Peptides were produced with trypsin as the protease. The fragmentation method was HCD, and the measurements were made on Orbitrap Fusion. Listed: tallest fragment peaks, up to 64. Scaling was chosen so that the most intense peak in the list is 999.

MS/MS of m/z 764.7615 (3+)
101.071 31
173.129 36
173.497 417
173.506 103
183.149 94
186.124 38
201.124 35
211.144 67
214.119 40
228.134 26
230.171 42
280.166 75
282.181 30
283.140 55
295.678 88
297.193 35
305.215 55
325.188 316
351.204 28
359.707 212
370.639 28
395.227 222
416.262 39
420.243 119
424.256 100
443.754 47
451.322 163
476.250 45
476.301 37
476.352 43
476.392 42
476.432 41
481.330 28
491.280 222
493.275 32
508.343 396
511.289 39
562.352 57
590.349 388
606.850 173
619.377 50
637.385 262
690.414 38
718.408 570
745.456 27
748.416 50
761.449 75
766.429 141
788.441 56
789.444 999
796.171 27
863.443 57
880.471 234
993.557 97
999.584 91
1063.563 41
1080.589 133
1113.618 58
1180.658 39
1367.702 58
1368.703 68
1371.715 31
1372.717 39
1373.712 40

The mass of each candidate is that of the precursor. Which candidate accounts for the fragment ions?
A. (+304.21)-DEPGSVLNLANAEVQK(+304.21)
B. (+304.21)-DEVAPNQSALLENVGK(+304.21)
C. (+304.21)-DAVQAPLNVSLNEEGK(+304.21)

Answer: C ((+304.21)-DAVQAPLNVSLNEEGK(+304.21)). Matches (b and y ions) = 2 for A, 3 for B and 14 for C.

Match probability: 99%
Fragment annotation:
y1 +K(+304.21)	451.322
y2 +G	508.343
y3 +E	637.385
y4 +E	766.429
y5 +N	880.471
y6 +L	993.557
y7 +S	1080.589
b1 +(+304.21)-D	420.243
b2 +A	491.280
b3 +V	590.349
b4 +Q	718.408
b5 +A	789.444
b7 +PL	999.584
b8 +N	1113.618
y3-H2O	619.377
y4-H2O	748.416
y5-NH3	863.443
y7-NH3	1063.563
a3	562.352
a4	690.414
a5	761.449
int(SL-CO)	173.129
int(PL-CO)	183.149
int(NV-CO)	186.124
int(SL)	201.124
int(PL)	211.144
int(NV)	214.119
int(VQ)	228.134
int(APL)	282.181
int(PLN)	325.188
int(PLNV)	424.256
int(PLNVS)	511.289
immonium Q	101.071
whole tag	305.215